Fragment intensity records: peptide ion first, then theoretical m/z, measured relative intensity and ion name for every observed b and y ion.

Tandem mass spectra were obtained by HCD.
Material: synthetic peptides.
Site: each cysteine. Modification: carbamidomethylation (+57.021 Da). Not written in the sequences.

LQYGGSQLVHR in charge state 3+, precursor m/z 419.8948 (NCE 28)
mz 175.119 intens 19 <y1>
mz 242.150 intens 36 <b2>
mz 262.669 intens 2 <y4++>
mz 312.178 intens 33 <y2>
mz 326.698 intens 3 <y5++>
mz 370.214 intens 8 <y6++>
mz 398.725 intens 16 <y7++>
mz 411.246 intens 36 <y3>
mz 427.236 intens 48 <y8++>
mz 508.767 intens 100 <y9++>
mz 524.330 intens 25 <y4>
mz 572.797 intens 7 <y10++>
mz 606.288 intens 3 <b6>
mz 652.389 intens 9 <y5>
mz 734.347 intens 3 <b7>
mz 739.421 intens 5 <y6>
mz 796.442 intens 12 <y7>
mz 853.464 intens 24 <y8>

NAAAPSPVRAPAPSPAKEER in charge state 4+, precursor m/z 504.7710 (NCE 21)
mz 175.119 intens 1 <y1>
mz 186.087 intens 22 <b2>
mz 257.124 intens 15 <b3>
mz 304.162 intens 1 <y2>
mz 328.162 intens 9 <b4>
mz 365.198 intens 1 <y6++>
mz 433.204 intens 1 <y3>
mz 457.241 intens 1 <y8++>
mz 502.279 intens 1 <y14+++>
mz 531.290 intens 2 <y15+++>
mz 563.641 intens 100 <y16+++>
mz 587.320 intens 47 <y17+++>
mz 610.999 intens 70 <y18+++>
mz 614.655 intens 1 <b19+++>
mz 634.678 intens 5 <y19+++>
mz 729.389 intens 1 <y6>
mz 752.915 intens 5 <y14++>
mz 796.431 intens 2 <y15++>
mz 844.958 intens 3 <y16++>

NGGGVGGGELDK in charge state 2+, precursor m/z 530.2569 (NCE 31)
mz 147.113 intens 4 <y1>
mz 172.072 intens 24 <b2>
mz 229.093 intens 10 <b3>
mz 262.140 intens 10 <y2>
mz 286.115 intens 24 <b4>
mz 375.224 intens 9 <y3>
mz 385.183 intens 3 <b5>
mz 387.703 intens 2 <y8++>
mz 473.235 intens 1 <y11++>
mz 504.266 intens 1 <y4>
mz 561.288 intens 4 <y5>
mz 618.309 intens 13 <y6>
mz 675.331 intens 100 <y7>
mz 774.399 intens 11 <y8>
mz 831.421 intens 16 <y9>
mz 888.442 intens 19 <y10>
mz 945.464 intens 8 <y11>

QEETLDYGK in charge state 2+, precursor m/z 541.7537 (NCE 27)
mz 147.113 intens 15 <y1>
mz 204.134 intens 50 <y2>
mz 258.108 intens 19 <b2>
mz 367.198 intens 100 <y3>
mz 387.151 intens 8 <b3>
mz 482.225 intens 96 <y4>
mz 595.309 intens 73 <y5>
mz 696.356 intens 76 <y6>
mz 716.310 intens 2 <b6>
mz 825.399 intens 71 <y7>
mz 879.373 intens 2 <b7>
mz 936.395 intens 6 <b8>
mz 954.441 intens 17 <y8>

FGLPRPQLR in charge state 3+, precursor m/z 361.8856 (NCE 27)
mz 175.119 intens 5 <y1>
mz 205.097 intens 6 <b2>
mz 257.161 intens 1 <y4++>
mz 288.203 intens 1 <y2>
mz 318.181 intens 1 <b3>
mz 335.211 intens 1 <y5++>
mz 383.738 intens 48 <y6++>
mz 416.262 intens 1 <y3>
mz 440.280 intens 16 <y7++>
mz 468.791 intens 100 <y8++>
mz 513.314 intens 7 <y4>
mz 766.468 intens 1 <y6>

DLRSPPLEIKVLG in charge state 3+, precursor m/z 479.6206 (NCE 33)
mz 189.123 intens 5 <y2>
mz 193.113 intens 1 <b3++>
mz 229.118 intens 5 <b2>
mz 236.629 intens 5 <b4++>
mz 265.189 intens 1 <y5++>
mz 285.156 intens 100 <b5++>
mz 288.192 intens 2 <y3>
mz 329.710 intens 1 <y6++>
mz 333.682 intens 62 <b6++>
mz 385.219 intens 6 <b3>
mz 390.224 intens 2 <b7++>
mz 416.287 intens 12 <y4>
mz 434.779 intens 1 <y8++>
mz 454.745 intens 2 <b8++>
mz 472.251 intens 27 <b4>
mz 511.287 intens 1 <b9++>
mz 529.371 intens 12 <y5>
mz 569.304 intens 7 <b5>
mz 575.335 intens 1 <b10++>
mz 604.872 intens 1 <y11++>
mz 624.869 intens 5 <b11++>
mz 658.413 intens 10 <y6>
mz 666.357 intens 1 <b6>
mz 681.411 intens 1 <b12++>
mz 771.497 intens 3 <y7>
mz 779.441 intens 9 <b7>
mz 868.550 intens 1 <y8>
mz 908.484 intens 5 <b8>
mz 1021.568 intens 3 <b9>
mz 1149.663 intens 1 <b10>

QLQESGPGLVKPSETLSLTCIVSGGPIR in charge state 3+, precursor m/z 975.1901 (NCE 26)
mz 175.119 intens 8 <y1>
mz 242.150 intens 100 <b2>
mz 288.203 intens 2 <y2>
mz 370.208 intens 5 <b3>
mz 385.256 intens 5 <y3>
mz 442.277 intens 9 <y4>
mz 499.299 intens 20 <y5>
mz 586.331 intens 41 <y6>
mz 685.399 intens 24 <y7>
mz 832.946 intens 5 <b16++>
mz 845.446 intens 45 <y16++>
mz 876.462 intens 4 <b17++>
mz 910.463 intens 6 <b9>
mz 933.004 intens 7 <b18++>
mz 1007.554 intens 4 <y19++>
mz 1009.531 intens 6 <b10>
mz 1059.562 intens 26 <y10>
mz 1213.136 intens 6 <b23++>
mz 1259.678 intens 10 <y12>
mz 1341.710 intens 51 <y26++>

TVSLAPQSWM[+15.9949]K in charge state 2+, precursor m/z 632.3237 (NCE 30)
mz 147.113 intens 16 <y1>
mz 201.123 intens 59 <b2>
mz 288.155 intens 31 <b3>
mz 294.148 intens 7 <y2>
mz 396.689 intens 17 <y6++>
mz 401.239 intens 5 <b4>
mz 432.208 intens 8 <y7++>
mz 472.277 intens 6 <b5>
mz 480.228 intens 5 <y3>
mz 567.260 intens 11 <y4>
mz 695.318 intens 2 <y5>
mz 792.371 intens 100 <y6>
mz 863.408 intens 62 <y7>
mz 976.492 intens 11 <y8>
mz 1063.524 intens 51 <y9>

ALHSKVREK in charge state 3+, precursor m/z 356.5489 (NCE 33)
mz 147.113 intens 60 <y1>
mz 373.730 intens 22 <y6++>
mz 442.259 intens 40 <y7++>
mz 531.325 intens 45 <y4>
mz 659.420 intens 23 <y5>
mz 746.452 intens 100 <y6>

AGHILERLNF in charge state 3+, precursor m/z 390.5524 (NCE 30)
mz 129.066 intens 1 <b2>
mz 166.086 intens 59 <y1>
mz 266.125 intens 100 <b3>
mz 280.129 intens 2 <y2>
mz 379.209 intens 27 <b4>
mz 389.222 intens 56 <b7++>
mz 445.764 intens 17 <b8++>
mz 492.293 intens 8 <b5>
mz 502.785 intens 26 <b9++>
mz 549.314 intens 8 <y4>
mz 549.806 intens 3 <y9++>
mz 621.336 intens 3 <b6>
mz 678.357 intens 9 <y5>
mz 777.437 intens 4 <b7>
mz 791.441 intens 8 <y6>
mz 904.525 intens 7 <y7>

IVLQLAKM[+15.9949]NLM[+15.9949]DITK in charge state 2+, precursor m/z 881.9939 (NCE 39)
mz 147.113 intens 21 <y1>
mz 213.160 intens 100 <b2>
mz 248.160 intens 35 <y2>
mz 326.244 intens 18 <b3>
mz 361.245 intens 11 <y3>
mz 454.302 intens 17 <b4>
mz 476.271 intens 11 <y4>
mz 567.386 intens 3 <b5>
mz 623.307 intens 4 <y5>
mz 638.424 intens 2 <b6>
mz 736.391 intens 3 <y6>
mz 850.434 intens 4 <y7>
mz 1125.564 intens 2 <y9>
mz 1196.601 intens 2 <y10>

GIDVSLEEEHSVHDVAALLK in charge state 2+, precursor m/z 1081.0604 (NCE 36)
mz 147.113 intens 33 <y1>
mz 171.113 intens 42 <b2>
mz 260.197 intens 23 <y2>
mz 286.140 intens 100 <b3>
mz 373.281 intens 12 <y3>
mz 385.208 intens 11 <b4>
mz 444.318 intens 14 <y4>
mz 472.240 intens 15 <b5>
mz 515.355 intens 11 <y5>
mz 614.424 intens 11 <y6>
mz 716.839 intens 11 <b13++>
mz 729.451 intens 9 <y7>
mz 774.352 intens 40 <b14++>
mz 823.886 intens 7 <b15++>
mz 859.405 intens 17 <b16++>
mz 866.509 intens 15 <y8>
mz 894.924 intens 11 <b17++>
mz 1052.610 intens 9 <y10>
mz 1109.511 intens 8 <b10>
mz 1189.669 intens 7 <y11>
mz 1196.543 intens 7 <b11>
mz 1295.611 intens 7 <b12>
mz 1447.754 intens 7 <y13>
mz 1547.697 intens 9 <b14>
mz 1576.797 intens 8 <y14>